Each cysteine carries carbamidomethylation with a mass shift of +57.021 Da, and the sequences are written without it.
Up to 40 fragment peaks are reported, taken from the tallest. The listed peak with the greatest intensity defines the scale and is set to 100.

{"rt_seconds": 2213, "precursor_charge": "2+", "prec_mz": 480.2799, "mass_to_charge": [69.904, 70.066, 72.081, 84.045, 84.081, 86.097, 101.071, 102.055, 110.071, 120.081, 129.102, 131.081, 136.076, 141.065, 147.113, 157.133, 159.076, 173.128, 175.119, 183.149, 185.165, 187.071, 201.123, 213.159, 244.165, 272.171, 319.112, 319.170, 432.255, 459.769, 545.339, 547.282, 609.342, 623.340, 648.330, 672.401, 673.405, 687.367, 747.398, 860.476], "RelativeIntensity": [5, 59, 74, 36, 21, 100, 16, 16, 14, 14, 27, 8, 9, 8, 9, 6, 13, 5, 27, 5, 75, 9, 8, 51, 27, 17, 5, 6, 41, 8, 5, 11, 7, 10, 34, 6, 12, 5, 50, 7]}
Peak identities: 72.081: immonium V | 86.097: immonium L/I | 173.128: int. VT-CO | 175.119: y1+ | 185.165: a2+ | 201.123: int. VT | 213.159: b2+ | 319.170: y3+ | 432.255: y4+ | 547.282: y5+ | 648.330: y6+ | 747.398: y7+ | 860.476: y8+
Peptide: VLVTDLGSR
Estimated confidence: 0.99
Formula: C41H74N12O14
Theoretical neutral mass: 958.5447 Da
Precursor error: +0.5 ppm
Bond coverage: 7 of 8
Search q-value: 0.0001
Stretches of unproven order: G7-S8

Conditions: Organism(s): Moorella thermoacetica ATCC 39073. Proteolysis: trypsin. Measured on Exactive Plus (HCD).